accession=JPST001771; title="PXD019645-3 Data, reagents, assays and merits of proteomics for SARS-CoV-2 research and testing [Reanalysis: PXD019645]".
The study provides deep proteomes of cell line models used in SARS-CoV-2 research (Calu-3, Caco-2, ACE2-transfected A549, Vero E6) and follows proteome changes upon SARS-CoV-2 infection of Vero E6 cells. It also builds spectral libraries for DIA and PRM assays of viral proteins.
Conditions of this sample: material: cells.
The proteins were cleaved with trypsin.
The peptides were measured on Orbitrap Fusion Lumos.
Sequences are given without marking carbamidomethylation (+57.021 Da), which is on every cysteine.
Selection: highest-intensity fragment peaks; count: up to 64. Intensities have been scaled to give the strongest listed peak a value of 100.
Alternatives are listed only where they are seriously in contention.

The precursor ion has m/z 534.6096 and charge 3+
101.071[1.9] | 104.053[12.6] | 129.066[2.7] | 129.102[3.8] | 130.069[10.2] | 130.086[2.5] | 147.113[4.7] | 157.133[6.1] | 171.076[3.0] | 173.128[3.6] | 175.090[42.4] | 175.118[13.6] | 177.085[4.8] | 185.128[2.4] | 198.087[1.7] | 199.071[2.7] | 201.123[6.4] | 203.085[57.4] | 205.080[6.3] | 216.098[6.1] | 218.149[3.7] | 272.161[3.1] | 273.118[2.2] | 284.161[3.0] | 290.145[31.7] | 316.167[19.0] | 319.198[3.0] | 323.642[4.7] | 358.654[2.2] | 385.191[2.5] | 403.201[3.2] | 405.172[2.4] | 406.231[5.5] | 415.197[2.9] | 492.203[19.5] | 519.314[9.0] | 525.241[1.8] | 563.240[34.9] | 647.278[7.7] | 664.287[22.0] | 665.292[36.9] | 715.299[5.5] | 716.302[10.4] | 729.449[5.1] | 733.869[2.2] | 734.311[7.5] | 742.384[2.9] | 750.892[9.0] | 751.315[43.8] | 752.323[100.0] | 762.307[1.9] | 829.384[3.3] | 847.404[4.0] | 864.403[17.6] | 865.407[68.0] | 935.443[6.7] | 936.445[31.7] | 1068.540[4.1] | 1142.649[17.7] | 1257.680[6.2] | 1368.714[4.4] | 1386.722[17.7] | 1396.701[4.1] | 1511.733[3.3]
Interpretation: TNEDQREPILSTAK, probability 90%
PTMs: none; Precursor error: +0.8 ppm; Intensity explained: 14%; Order taken from the database: Q5-E7, P8-I9
Fragment ions: 101.07 is imm Q; 129.10 is y1-H2O; 130.09 is y1-NH3; 147.11 is y1; 198.09 is b2-H2O; 199.07 is b2-NH3; 201.12 is y2-NH3; 216.10 is b2; 218.15 is y2; 319.20 is y3; 406.23 is y4; 519.31 is y5; 729.45 is y7; 750.89 is y13^2+; 1142.65 is y10; 1257.68 is y11; 1368.71 is y12-H2O; 1386.72 is y12